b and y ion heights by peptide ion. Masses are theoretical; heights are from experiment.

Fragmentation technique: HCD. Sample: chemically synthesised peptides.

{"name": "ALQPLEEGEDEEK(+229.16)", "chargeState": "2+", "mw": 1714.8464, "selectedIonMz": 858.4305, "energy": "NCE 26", "mz": [185.128, 313.187, 376.276, 634.361, 652.366, 702.341, 749.388, 766.370, 781.409, 935.452, 1064.495, 1193.537, 1306.621, 1403.674], "intensity": [50, 200, 90, 30, 40, 1000, 90, 130, 40, 240, 180, 100, 30, 430], "assignment": ["b2", "b3", "y1", "y3", "b6", "y10++", "y4", "y11++", "b7", "y6", "y7", "y8", "y9", "y10"]}

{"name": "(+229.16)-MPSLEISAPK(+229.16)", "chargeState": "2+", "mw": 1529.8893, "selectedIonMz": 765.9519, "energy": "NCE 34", "mz": [361.211, 376.276, 458.263, 473.328, 544.366, 545.295, 631.398, 658.380, 744.482, 787.422, 873.524, 900.506, 986.608, 987.538, 1058.575, 1073.640, 1170.693], "intensity": [560, 200, 30, 1000, 170, 100, 270, 100, 140, 310, 70, 110, 30, 140, 80, 30, 190], "assignment": ["b1", "y1", "b2", "y2", "y3", "b3", "y4", "b4", "y5", "b5", "y6", "b6", "y7", "b7", "b8", "y8", "y9"]}

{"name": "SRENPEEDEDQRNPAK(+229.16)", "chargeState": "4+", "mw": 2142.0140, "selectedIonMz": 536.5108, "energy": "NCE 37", "mz": [244.117, 244.140, 272.686, 292.643, 357.164, 373.183, 376.276, 407.758, 421.686, 447.313, 471.788, 487.226, 529.301, 544.366, 552.939, 593.823, 651.336, 658.409, 713.321, 715.857, 743.314, 780.379, 800.335, 842.364, 957.391, 1201.460], "intensity": [10, 30, 80, 60, 30, 60, 270, 40, 30, 90, 510, 1000, 150, 180, 10, 240, 420, 70, 160, 560, 20, 60, 90, 50, 40, 20], "assignment": ["b4++", "b2", "y3++", "b5++", "b6++", "b3", "y1", "y5++", "b7++", "y2", "y6++", "b4", "y7++", "y3", "y12+++", "y8++", "y9++", "y4", "b6", "y10++", "b12++", "y11++", "b13++", "b7", "b8", "b10"]}

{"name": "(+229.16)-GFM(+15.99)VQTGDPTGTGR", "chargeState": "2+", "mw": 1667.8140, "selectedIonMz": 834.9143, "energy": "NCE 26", "mz": [175.119, 287.192, 434.260, 581.295, 588.310, 680.364, 760.358, 808.422, 861.406, 909.470, 989.465, 1081.519, 1088.533], "intensity": [14, 14, 29, 14, 1000, 29, 29, 29, 14, 14, 14, 514, 14], "assignment": ["y1", "b1", "b2", "b3", "y6", "b4", "y8", "b5", "y9", "b6", "y10", "b8", "y11"]}